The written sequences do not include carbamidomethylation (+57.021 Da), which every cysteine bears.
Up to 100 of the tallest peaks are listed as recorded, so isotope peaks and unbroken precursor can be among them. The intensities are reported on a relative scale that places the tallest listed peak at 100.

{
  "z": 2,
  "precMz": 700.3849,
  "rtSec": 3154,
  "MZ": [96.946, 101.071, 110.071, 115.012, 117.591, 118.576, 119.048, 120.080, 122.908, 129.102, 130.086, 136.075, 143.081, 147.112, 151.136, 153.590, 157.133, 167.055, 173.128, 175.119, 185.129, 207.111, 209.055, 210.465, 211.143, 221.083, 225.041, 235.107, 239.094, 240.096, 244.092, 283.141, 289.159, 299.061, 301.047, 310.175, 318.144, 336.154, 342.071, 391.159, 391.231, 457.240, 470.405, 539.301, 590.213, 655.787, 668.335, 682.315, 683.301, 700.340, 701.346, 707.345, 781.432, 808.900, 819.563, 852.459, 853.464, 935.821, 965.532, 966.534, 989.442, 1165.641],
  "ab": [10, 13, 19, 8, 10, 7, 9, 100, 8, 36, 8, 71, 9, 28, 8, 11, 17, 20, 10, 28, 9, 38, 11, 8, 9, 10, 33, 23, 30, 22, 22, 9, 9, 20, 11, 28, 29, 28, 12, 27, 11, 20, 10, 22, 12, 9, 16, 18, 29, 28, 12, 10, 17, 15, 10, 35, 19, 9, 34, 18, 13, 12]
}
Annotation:
immonium H: 110.071
immonium Y: 136.075
y1: 175.119
a2: 207.111
b2: 235.107
y2: 289.159
b3-H2O: 318.144
b3: 336.154
y4: 539.301
y5: 668.335
y6: 781.432
y7: 852.459
y7 M+1: 853.464
y8: 965.532
y8 M+1: 966.534
y10: 1165.641
Top hit: AYTVLAIEHLNR, high, 99%
Modifications: none; Formula: C63H102N18O18; Calculated monoisotopic mass: 1398.7619 Da; Error: -4.8 ppm; Backbone bonds with an ion: 9 of 11; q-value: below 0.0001; Precursor neutral mass: 1398.755 Da; Order not shown by the fragments: A1-Y2, H9-L10

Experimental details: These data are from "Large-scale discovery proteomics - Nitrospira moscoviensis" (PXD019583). organism=Nitrospira moscoviensis. Experimental condition: run type: fraction series; strain: M-1; genome: NZ_CP011801.1; material: cells; medium: NOB mineral salts medium with nitrite; setting: membrane bioreactor, steady state; extract: soluble protein fraction, high pH reversed-phase fractionated; fraction: high pH fraction 8. Proteolysis: trypsin. Spectrometer: Q Exactive.